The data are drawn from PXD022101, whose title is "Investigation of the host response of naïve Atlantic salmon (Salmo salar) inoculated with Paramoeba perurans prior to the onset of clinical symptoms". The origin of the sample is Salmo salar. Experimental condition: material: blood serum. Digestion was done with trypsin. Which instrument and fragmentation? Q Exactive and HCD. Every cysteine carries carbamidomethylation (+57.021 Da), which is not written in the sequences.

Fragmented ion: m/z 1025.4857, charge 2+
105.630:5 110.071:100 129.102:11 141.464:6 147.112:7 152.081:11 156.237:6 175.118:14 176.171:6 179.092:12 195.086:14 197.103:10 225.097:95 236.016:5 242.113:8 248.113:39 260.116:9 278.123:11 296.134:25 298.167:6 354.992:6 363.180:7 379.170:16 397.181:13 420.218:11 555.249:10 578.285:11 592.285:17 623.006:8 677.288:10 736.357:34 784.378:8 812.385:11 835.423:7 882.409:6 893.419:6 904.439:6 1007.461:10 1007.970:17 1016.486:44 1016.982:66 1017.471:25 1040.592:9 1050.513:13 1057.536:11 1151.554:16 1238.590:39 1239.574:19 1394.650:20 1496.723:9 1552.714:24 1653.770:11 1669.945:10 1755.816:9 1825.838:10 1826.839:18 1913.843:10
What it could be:
- HSATTGTGVSTGTGVGTGTGSTR [probable, 90%]
Mods: none; Chemical formula: C80H136N28O35; Error: -7.5 ppm; Order not shown by the fragments: H1-S2, T5-G6, T7-V9, G12-G14, G16-T17, G18-T19, G20-T22
Peak labels: 175.12 is y1 +R | 420.22 is y4 +GST | 578.29 is y6 +GT | 736.36 is y8 +GT | 835.42 is y9 +V | 1050.51 is y12 +GTG | 1151.55 is y13 +T | 1238.59 is y14 +S | 225.10 is b2 +HS | 296.13 is b3 +A | 397.18 is b4 +T | 555.25 is b6 +TG | 812.39 is b9 +TGV | 904.44 is y21-H2O^2+ | 278.12 is b3-H2O | 379.17 is b4-H2O | 197.10 is a2 | 1016.49 is parent-H2O^2+ | 1016.98 is parent-NH3^2+ | 110.07 is immonium H